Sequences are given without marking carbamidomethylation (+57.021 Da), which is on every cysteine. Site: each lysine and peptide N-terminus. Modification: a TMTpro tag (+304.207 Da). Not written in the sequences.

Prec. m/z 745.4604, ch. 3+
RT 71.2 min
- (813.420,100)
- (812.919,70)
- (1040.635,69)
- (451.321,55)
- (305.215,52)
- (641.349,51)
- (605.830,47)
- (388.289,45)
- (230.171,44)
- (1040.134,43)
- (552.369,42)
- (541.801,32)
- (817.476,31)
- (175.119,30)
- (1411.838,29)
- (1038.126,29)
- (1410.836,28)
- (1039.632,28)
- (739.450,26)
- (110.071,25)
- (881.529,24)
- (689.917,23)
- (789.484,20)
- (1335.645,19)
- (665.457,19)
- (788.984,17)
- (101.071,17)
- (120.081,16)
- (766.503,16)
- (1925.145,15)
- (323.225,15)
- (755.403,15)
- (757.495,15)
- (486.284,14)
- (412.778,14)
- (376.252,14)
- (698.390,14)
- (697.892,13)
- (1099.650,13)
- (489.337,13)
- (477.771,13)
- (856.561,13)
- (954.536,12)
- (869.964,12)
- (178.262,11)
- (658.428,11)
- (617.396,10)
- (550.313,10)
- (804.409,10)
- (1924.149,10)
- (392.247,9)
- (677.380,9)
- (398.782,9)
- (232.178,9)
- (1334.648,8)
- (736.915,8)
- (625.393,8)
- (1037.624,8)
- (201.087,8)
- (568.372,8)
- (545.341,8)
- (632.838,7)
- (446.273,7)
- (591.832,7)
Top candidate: SKPTLNEVVIVSAIR
Assignment confidence: confident, 99%
Modified residues: only the fixed ones; Calculated monoisotopic mass: 2233.3655 Da; Precursor error: -2.7 ppm; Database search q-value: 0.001; From protein: Acetyl-CoA acetyltransferase, mitochondrial (Acat1, Q8QZT1); Residues: 32-46; Precursor neutral mass: 2233.359 Da
Assignments: 175.119: y1+; 446.273: y4+; 545.341: y5+; 658.428: y6+; 757.495: y7+; 856.561: y8+; 1099.650: y10+; 1410.836: y13+; 392.247: b1+; 412.778: b2++; 568.372: b5++; 625.393: b6++; 689.917: b7++; 739.450: b8++; 788.984: b9++; 305.215: cleaved tag; 789.484: b9++ isotope; 1411.838: y13+ isotope

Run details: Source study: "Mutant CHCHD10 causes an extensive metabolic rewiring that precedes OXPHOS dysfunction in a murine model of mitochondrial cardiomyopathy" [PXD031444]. Species sampled: Mus musculus. The sample was digested using trypsin. Note that the data were acquired on Orbitrap Fusion Lumos with HCD fragmentation.